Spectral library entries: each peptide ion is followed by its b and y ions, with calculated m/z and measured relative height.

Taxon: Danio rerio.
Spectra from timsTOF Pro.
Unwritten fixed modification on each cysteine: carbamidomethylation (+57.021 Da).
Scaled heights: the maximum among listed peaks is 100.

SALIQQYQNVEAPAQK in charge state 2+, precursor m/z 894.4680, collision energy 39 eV
272.160,7.6 b3+
275.171,18.3 y2+
346.208,36.6 y3+
385.245,38.9 b4+
443.261,48.1 y4+
513.303,100.0 b5+
514.298,63.4 y5+
641.362,18.3 b6+
643.341,39.7 y6+
742.409,32.8 y7+
804.425,40.5 b7+
856.452,14.5 y8+
932.484,24.4 b8+
984.511,26.0 y9+
1046.526,22.1 b9+
1145.595,40.5 b10+
1147.574,26.7 y10+
1275.633,9.2 y11+
1345.675,14.5 b12+
1403.691,26.7 y12+

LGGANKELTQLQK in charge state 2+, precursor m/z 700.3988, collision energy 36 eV
228.134,50.9 b3+
275.171,35.2 y2+
299.171,16.4 b4+
388.255,100.0 y3+
413.214,78.0 b5+
516.314,15.7 y4+
541.309,40.9 b6+
617.362,59.8 y5+
670.352,58.5 b7+
730.446,5.7 y6+
783.436,44.7 b8+
859.488,25.8 y7+
884.484,40.9 b9+
987.583,20.1 y8+
1012.542,5.7 b10+
1101.626,20.1 y9+
1125.626,5.7 b11+
1172.663,13.8 y10+
1229.685,12.6 y11+
1286.706,15.1 y12+

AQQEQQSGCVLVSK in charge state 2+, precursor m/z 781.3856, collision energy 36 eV
200.103,27.0 b2+
234.145,64.8 y2+
328.162,48.7 b3+
333.213,100.0 y3+
446.297,87.4 y4+
457.204,44.1 b4+
545.366,27.0 y5+
585.263,63.1 b5+
705.396,18.9 y6+
713.321,64.8 b6+
762.418,44.1 y7+
800.353,30.6 b7+
849.450,72.9 y8+
857.375,33.3 b8+
977.508,8.1 y9+
1017.405,9.9 b9+
1105.567,9.9 y10+
1116.474,36.9 b10+
1229.558,39.6 b11+
1234.610,9.0 y11+
1328.626,18.9 b12+
1362.668,36.0 y12+

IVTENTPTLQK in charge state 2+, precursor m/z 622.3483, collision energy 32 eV
213.160,40.6 b2+
275.171,27.5 y2+
314.207,34.1 b3+
388.255,24.2 y3+
443.250,22.0 b4+
489.303,38.5 y4+
557.293,48.3 b5+
586.356,79.1 y5+
658.341,12.1 b6+
687.404,57.1 y6+
801.446,52.7 y7+
856.441,25.3 b8+
930.489,23.1 y8+
1031.537,100.0 y9+
1130.605,23.1 y10+

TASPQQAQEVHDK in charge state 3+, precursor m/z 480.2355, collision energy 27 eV
262.140,58.3 y2+
399.199,38.5 y3+
485.235,60.4 b5+
498.267,54.9 y4+
541.765,67.0 y9++
590.291,100.0 y10++
613.294,19.8 b6+
627.310,53.9 y5+
633.807,47.2 y11++
669.326,54.9 y12++
684.331,46.1 b7+
755.368,46.1 y6+
826.405,58.3 y7+
954.464,38.5 y8+
1179.575,28.6 y10+

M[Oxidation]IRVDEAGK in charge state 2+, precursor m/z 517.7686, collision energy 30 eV
204.134,34.2 y2+
275.171,29.0 y3+
404.214,76.9 y4+
417.228,11.6 b3+
516.296,5.8 b4+
519.241,26.8 y5+
618.309,19.5 y6+
631.323,53.2 b5+
760.366,100.0 b6+
774.410,5.3 y7+
831.403,37.9 b7+
888.424,34.7 b8+

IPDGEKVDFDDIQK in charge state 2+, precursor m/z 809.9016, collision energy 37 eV
211.144,31.4 b2+
275.171,5.9 y2+
326.171,24.3 b3+
383.193,10.7 b4+
388.255,100.0 y3+
503.282,47.9 y4+
512.235,5.3 b5+
618.309,16.6 y5+
640.330,30.2 b6+
739.398,7.1 b7+
765.378,19.5 y6+
854.425,21.9 b8+
880.405,5.3 y7+
979.473,5.9 y8+
1001.494,5.9 b9+
1107.568,7.1 y9+
1116.521,18.9 b10+
1231.548,5.9 b11+
1236.611,14.2 y10+
1293.632,14.2 y11+
1344.632,27.2 b12+

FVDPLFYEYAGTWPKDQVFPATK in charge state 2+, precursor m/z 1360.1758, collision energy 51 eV
362.171,38.7 b3+
416.250,56.4 y4+
563.319,35.5 y5+
572.308,75.8 b5+
662.387,100.0 y6+
719.376,74.2 b6+
790.446,33.9 y7+
882.440,43.6 b7+
905.473,77.4 y8+
1011.482,59.7 b8+
1033.568,70.9 y9+
1130.620,80.7 y10+
1174.546,16.1 b9+
1245.583,50.0 b10+
1545.806,14.5 y14+

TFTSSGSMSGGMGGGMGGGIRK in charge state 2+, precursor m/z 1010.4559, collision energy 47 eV
249.123,100.0 b2+
303.214,64.7 y2+
350.171,43.8 b3+
416.298,30.5 y3+
437.203,46.7 b4+
473.319,20.9 y4+
524.235,38.1 b5+
530.341,35.2 y5+
581.257,77.1 b6+
587.362,19.0 y6+
668.289,75.2 b7+
718.403,40.9 y7+
775.424,34.3 y8+
799.329,74.3 b8+
832.446,18.1 y9+
886.361,58.1 b9+
889.467,56.2 y10+
943.383,23.8 b10+
1020.508,43.8 y11+
1077.529,21.9 y12+
1131.445,10.5 b12+
1134.551,40.9 y13+
1188.466,10.5 b13+
1221.583,34.3 y14+
1302.509,8.6 b15+
1352.623,62.8 y15+
1439.655,8.6 y16+
1496.677,39.0 y17+
1583.709,8.6 y18+

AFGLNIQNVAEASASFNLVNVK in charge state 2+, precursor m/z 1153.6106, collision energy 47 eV
360.224,70.0 y3+
503.261,46.0 b5+
572.377,66.0 y5+
744.404,50.0 b7+
858.447,44.0 b8+
920.520,100.0 y8+
957.515,52.0 b9+
991.557,22.0 y9+
1028.552,54.0 b10+
1078.589,18.0 y10+
1228.632,22.0 b12+

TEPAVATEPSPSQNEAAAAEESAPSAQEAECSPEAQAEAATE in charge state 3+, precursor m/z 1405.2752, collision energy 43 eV
249.108,44.7 y2+
320.145,51.8 y3+
391.182,32.2 y4+
399.187,33.9 b4+
498.256,60.7 b5+
520.225,53.6 y5+
569.293,41.1 b6+
591.262,100.0 y6+
670.341,37.5 b7+
719.321,48.2 y7+
790.358,69.6 y8+
799.383,57.1 b8+
983.468,17.9 b10+
1016.453,75.0 y10+
1103.485,17.9 y11+

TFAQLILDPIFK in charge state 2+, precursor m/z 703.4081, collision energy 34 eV
249.123,42.7 b2+
294.181,20.4 y2+
320.160,25.2 b3+
407.265,73.8 y3+
448.219,73.8 b4+
504.318,100.0 y4+
561.303,36.9 b5+
619.345,97.1 y5+
674.387,47.6 b6+
732.429,40.8 y6+
787.471,39.8 b7+
845.513,21.4 y7+
902.498,49.5 b8+
958.597,17.5 y8+
999.551,8.7 b9+
1086.656,55.3 y9+
1112.635,33.0 b10+
1157.693,46.6 y10+

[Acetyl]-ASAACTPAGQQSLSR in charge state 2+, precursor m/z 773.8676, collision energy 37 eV
262.151,34.1 y2+
272.124,25.0 b3+
343.161,95.5 b4+
375.235,25.0 y3+
462.267,27.3 y4+
503.192,67.0 b5+
590.326,46.6 y5+
604.240,23.9 b6+
718.384,50.0 y6+
772.329,10.2 b8+
775.406,28.4 y7+
846.443,33.0 y8+
943.496,100.0 y9+
1044.543,28.4 y10+
1204.574,12.5 y11+
1275.611,25.0 y12+